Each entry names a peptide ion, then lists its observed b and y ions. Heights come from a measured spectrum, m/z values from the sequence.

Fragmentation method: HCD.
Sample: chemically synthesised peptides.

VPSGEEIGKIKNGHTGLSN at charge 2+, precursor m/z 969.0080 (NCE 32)
197.128 | 350 [b2]
220.093 | 231 [y2]
284.160 | 237 [b3]
470.225 | 357 [b5]
599.267 | 638 [b6]
628.305 | 233 [y6]
685.326 | 300 [y7]
712.351 | 538 [b7]
774.412 | 359 [b15^2]
799.369 | 232 [y8]
859.465 | 657 [b17^2]
902.981 | 448 [b18^2]
919.474 | 1000 [y18^2]
927.464 | 448 [y9]
1225.665 | 646 [y12]
1338.749 | 397 [y13]

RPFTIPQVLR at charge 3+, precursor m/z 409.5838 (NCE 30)
175.119 | 117 [y1]
254.161 | 67 [b2]
288.203 | 73 [y2]
306.695 | 668 [y5^2]
387.271 | 289 [y3]
401.230 | 94 [b3]
502.277 | 696 [b4]
515.330 | 370 [y4]
612.383 | 1000 [y5]
615.361 | 363 [b5]
725.467 | 5 [y6]
840.473 | 12 [b7]

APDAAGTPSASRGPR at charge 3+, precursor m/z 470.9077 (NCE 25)
169.097 | 94 [b2]
175.119 | 5 [y1]
284.124 | 156 [b3]
329.193 | 4 [y3]
355.161 | 102 [b4]
414.228 | 72 [y8^2]
426.198 | 52 [b5]
464.752 | 51 [y9^2]
483.220 | 3 [b6]
493.262 | 519 [y10^2]
528.781 | 534 [y11^2]
564.299 | 496 [y12^2]
584.267 | 8 [b7]
621.813 | 1000 [y13^2]
670.339 | 101 [y14^2]
827.448 | 5 [y8]

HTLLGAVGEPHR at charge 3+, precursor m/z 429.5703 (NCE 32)
175.119 | 547 [y1]
205.119 | 219 [y3^2]
239.114 | 192 [b2]
298.151 | 73 [y5^2]
312.178 | 102 [y2]
347.685 | 57 [y6^2]
352.198 | 99 [b3]
409.231 | 1000 [y3]
411.714 | 24 [y8^2]
465.282 | 58 [b4]
522.303 | 312 [b5]
538.273 | 101 [y4]
575.322 | 301 [y11^2]
593.341 | 597 [b6]
595.295 | 957 [y5]
692.409 | 43 [b7]
694.363 | 115 [y6]
749.430 | 49 [b8]
822.422 | 76 [y8]

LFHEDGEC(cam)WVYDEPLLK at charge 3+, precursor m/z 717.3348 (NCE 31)
147.113 | 69 [y1]
260.197 | 126 [y2]
373.281 | 29 [y3]
398.219 | 119 [b3]
414.680 | 38 [b7^2]
439.237 | 36 [y7^2]
470.334 | 525 [y4]
494.695 | 62 [b8^2]
527.261 | 85 [b4]
587.735 | 39 [b9^2]
599.376 | 214 [y5]
642.288 | 84 [b5]
699.310 | 72 [b6]
714.403 | 361 [y6]
828.352 | 344 [b7]
877.467 | 1000 [y7]
976.535 | 311 [y8]
988.383 | 517 [b8]
1162.614 | 65 [y9]
1174.462 | 205 [b9]
1273.531 | 58 [b10]

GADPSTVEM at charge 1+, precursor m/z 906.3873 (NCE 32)
129.066 | 59 [b2]
244.093 | 375 [b3]
279.101 | 272 [y2]
341.146 | 220 [b4]
378.169 | 73 [y3]
428.178 | 117 [b5]
479.217 | 78 [y4]
529.225 | 534 [b6]
566.249 | 63 [y5]
628.294 | 1000 [b7]
663.302 | 650 [y6]
757.336 | 255 [b8]

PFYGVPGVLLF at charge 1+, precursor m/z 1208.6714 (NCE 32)
166.086 | 47 [y1]
245.128 | 688 [b2]
279.170 | 65 [y2]
408.192 | 380 [b3]
465.213 | 1000 [b4]
564.282 | 437 [b5]
645.397 | 611 [y6]
661.334 | 79 [b6]
718.356 | 141 [b7]
817.424 | 74 [b8]
1043.592 | 46 [b10]

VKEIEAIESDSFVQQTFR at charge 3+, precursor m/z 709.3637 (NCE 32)
175.119 | 151 [y1]
228.171 | 49 [b2]
322.187 | 155 [y2]
340.180 | 34 [y5^2]
357.213 | 29 [b3]
389.714 | 40 [y6^2]
423.235 | 236 [y3]
463.248 | 25 [y7^2]
470.297 | 55 [b4]
500.271 | 31 [b9^2]
551.294 | 471 [y4]
557.785 | 14 [b10^2]
599.340 | 81 [b5]
601.301 | 19 [b11^2]
670.377 | 218 [b6]
679.352 | 1000 [y5]
778.421 | 602 [y6]
783.461 | 203 [b7]
912.504 | 79 [b8]
925.489 | 213 [y7]
999.536 | 37 [b9]
1012.521 | 274 [y8]
1114.563 | 49 [b10]
1127.548 | 58 [y9]
1201.595 | 96 [b11]
1214.580 | 106 [y10]
1343.623 | 38 [y11]
1348.663 | 66 [b12]
1447.731 | 15 [b13]

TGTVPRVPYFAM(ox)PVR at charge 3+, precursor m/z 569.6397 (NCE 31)
159.076 | 108 [b2]
175.119 | 47 [y1]
186.124 | 10 [y3^2]
259.641 | 16 [y4^2]
260.124 | 126 [b3]
295.160 | 16 [y5^2]
356.211 | 10 [b7^2]
359.193 | 10 [b4]
368.694 | 20 [y6^2]
371.240 | 151 [y3]
404.737 | 11 [b8^2]
486.269 | 9 [b9^2]
498.752 | 15 [y8^2]
518.276 | 78 [y4]
559.803 | 6 [b10^2]
589.313 | 134 [y5]
595.322 | 8 [b11^2]
612.346 | 16 [b6]
626.337 | 9 [y10^2]
674.863 | 1000 [y11^2]
711.415 | 37 [b7]
724.398 | 168 [y12^2]
736.381 | 88 [y6]
774.921 | 217 [y13^2]
803.432 | 161 [y14^2]
899.444 | 27 [y7]
971.531 | 70 [b9]
996.497 | 25 [y8]
1118.599 | 20 [b10]
1189.636 | 9 [b11]

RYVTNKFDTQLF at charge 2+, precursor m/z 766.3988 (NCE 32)
166.086 | 291 [y1]
279.170 | 262 [y2]
320.172 | 124 [b2]
381.716 | 48 [b6^2]
419.240 | 532 [b3]
455.251 | 210 [b7^2]
512.764 | 475 [b8^2]
520.288 | 380 [b4]
563.288 | 218 [b9^2]
627.317 | 523 [b10^2]
634.331 | 732 [b5]
683.859 | 393 [b11^2]
762.426 | 611 [b6]
898.467 | 45 [y7]
909.494 | 318 [b7]
1024.521 | 1000 [b8]
1125.569 | 245 [b9]
1253.627 | 257 [b10]